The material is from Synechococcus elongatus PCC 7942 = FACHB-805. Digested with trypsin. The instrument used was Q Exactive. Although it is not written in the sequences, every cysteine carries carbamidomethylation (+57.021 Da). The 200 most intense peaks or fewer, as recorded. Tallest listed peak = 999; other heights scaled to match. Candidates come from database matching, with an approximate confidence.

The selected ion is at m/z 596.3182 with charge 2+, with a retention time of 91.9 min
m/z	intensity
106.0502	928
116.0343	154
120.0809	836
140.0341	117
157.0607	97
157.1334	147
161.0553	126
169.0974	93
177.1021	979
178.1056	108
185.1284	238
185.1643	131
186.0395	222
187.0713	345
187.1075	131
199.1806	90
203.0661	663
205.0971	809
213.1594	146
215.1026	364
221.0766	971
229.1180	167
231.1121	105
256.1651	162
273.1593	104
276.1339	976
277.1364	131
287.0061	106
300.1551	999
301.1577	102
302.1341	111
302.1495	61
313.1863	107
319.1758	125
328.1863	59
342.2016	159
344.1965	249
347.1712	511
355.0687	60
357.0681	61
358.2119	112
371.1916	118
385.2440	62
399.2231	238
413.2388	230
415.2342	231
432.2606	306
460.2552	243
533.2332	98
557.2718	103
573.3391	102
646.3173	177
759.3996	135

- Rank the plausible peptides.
  GFAALIDALVDS (confidence 0.99)

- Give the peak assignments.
  300.1551 [int. IDA], 177.1021 [a2], 276.1339 [b3], 221.0766 [y2], 106.0502 [y1], 120.0809 [immonium F], 205.0971 [b2], 203.0661 [y2-H2O], 347.1712 [b4], 215.1026 [int. VD], 187.0713 [int. DA], 432.2606 [a5], 460.2552 [b5], 399.2231 [int. DALV], 185.1284 [int. AL], 413.2388 [int. ALID], 229.1180 [int. ID], 256.1651 [int. AAL], 342.2016 [int. LID], 157.1334 [int. AL-CO], 213.1594 [int. LV], 759.3996 [b8], 187.1075 [int. VD-CO], 277.1364 [b3 13C], 185.1643 [int. LV-CO], 319.1758 [a4], 302.1341 [y3-H2O], 178.1056 [a2 13C], 573.3391 [b6], 301.1577 [int. IDA 13C], 328.1863 [int. LVD]